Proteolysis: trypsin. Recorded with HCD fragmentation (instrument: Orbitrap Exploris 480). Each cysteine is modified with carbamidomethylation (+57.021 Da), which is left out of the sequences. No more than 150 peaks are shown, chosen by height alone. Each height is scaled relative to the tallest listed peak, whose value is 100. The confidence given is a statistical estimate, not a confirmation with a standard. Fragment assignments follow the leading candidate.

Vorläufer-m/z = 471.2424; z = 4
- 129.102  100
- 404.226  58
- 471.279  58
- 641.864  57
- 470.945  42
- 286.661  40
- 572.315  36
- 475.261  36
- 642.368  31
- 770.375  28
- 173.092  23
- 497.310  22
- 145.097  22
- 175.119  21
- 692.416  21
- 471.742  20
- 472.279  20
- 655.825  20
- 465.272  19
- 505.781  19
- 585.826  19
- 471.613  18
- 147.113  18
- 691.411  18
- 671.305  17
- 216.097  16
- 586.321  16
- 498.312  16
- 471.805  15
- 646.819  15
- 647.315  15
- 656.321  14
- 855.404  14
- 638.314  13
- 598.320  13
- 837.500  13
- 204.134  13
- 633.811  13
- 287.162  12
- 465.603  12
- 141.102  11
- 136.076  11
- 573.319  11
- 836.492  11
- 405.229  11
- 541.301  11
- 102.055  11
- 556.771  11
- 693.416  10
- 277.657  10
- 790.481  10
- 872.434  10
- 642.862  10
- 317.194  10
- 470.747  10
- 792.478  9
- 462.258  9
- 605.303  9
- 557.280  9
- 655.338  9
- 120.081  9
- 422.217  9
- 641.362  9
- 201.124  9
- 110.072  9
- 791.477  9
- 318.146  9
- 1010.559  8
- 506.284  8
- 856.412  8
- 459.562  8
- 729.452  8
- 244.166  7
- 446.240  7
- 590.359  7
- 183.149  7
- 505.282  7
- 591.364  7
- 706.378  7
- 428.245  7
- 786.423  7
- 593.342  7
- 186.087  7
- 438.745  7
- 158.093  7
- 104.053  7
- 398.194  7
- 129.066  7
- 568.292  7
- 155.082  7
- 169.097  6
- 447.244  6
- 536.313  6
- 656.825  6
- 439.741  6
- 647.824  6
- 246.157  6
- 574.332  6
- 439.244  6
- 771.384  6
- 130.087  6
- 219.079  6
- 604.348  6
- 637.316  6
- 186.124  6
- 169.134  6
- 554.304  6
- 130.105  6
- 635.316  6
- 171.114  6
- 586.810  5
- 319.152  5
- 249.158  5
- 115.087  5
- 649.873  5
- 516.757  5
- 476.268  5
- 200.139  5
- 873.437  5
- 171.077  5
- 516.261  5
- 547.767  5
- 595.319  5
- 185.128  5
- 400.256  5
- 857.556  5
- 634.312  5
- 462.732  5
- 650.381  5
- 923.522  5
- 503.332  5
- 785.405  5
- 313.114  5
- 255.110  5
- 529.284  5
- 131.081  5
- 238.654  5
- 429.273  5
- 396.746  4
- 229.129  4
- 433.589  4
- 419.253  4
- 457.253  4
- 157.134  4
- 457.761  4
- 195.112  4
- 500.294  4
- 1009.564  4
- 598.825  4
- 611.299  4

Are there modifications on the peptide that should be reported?
Yes. The peptide carries the following: oxidation on M1.

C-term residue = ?
Arginine, symbol R.

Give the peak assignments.
immonium E = 102.06, immonium M = 104.05, immonium H = 110.07, y1-NH3 = 158.09, y1 = 175.12, y2-NH3 = 229.13, y2 = 246.16, y6-H2O++ = 277.66, y6++ = 286.66, y6++ 13C = 287.16, y3 = 317.19, y4 = 404.23, y4 13C = 405.23, y5-H2O = 457.25, y5 = 475.26, y5 13C = 476.27, b10-H2O++ = 547.77, y6-H2O = 554.30, b10++ = 556.77, b5 = 568.29, y6 = 572.32, y6 13C = 573.32, b11++ = 605.30, b6-H2O = 637.32, b12-H2O++ = 646.82, b12-H2O++ 13C = 647.32, b12++ = 655.83, b12++ 13C = 656.32, b12++ 13C2 = 656.83, b8 = 855.40, b8 13C = 856.41

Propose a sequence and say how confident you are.
M[Oxidation]LHGLSEAKEPTPASAAR
Chance of being right: 99%
Probable co-eluting peptide: KPGYKPIEPPVGK (3+), giving y1 = 147.11, y2 = 204.13, y4 = 400.26, b4 = 446.24, y5 = 497.31, b5 = 574.33, y8 = 836.49